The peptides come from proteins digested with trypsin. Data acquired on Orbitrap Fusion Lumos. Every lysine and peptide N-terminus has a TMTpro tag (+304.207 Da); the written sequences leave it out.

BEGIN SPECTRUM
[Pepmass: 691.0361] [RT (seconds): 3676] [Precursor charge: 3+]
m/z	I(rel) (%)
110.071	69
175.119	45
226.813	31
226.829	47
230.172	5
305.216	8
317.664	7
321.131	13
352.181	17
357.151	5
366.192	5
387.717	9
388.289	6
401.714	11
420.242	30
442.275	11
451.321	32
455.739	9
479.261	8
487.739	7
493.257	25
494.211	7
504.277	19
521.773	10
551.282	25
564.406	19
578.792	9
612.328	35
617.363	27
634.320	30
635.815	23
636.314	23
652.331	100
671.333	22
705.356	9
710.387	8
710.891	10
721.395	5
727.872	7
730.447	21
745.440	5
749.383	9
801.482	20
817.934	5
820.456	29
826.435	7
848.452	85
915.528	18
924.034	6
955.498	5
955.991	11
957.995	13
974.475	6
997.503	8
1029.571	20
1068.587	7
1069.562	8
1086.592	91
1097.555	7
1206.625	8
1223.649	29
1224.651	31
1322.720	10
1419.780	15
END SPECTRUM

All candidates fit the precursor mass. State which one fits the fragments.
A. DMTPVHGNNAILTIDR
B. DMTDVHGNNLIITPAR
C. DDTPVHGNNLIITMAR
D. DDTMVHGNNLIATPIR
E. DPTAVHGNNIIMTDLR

Result: A, DMTPVHGNNAILTIDR.

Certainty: almost certain
Matched peaks: 110.071 (H immonium) | 175.119 (y1) | 305.216 (cleaved tag) | 357.151 (GNNA internal) | 420.242 (b1) | 493.257 (b6^2) | 504.277 (y4) | 521.773 (b7^2) | 551.282 (b2) | 578.792 (b8^2) | 612.328 (y11^2) | 617.363 (y5) | 634.320 (b3-H2O) | 635.815 (b9^2) | 636.314 (b9^2 13C) | 652.331 (b3) | 671.333 (b10^2) | 710.387 (y13^2) | 710.891 (y13^2 13C) | 727.872 (b11^2) | 730.447 (y6) | 749.383 (b4) | 801.482 (y7) | 820.456 (a5) | 826.435 (y15^2) | 848.452 (b5) | 915.528 (y8) | 1029.571 (y9) | 1068.587 (y10-H2O) | 1069.562 (y10-NH3) | 1086.592 (y10) | 1206.625 (y11-NH3) | 1223.649 (y11) | 1224.651 (y11 13C) | 1322.720 (y12) | 1419.780 (y13)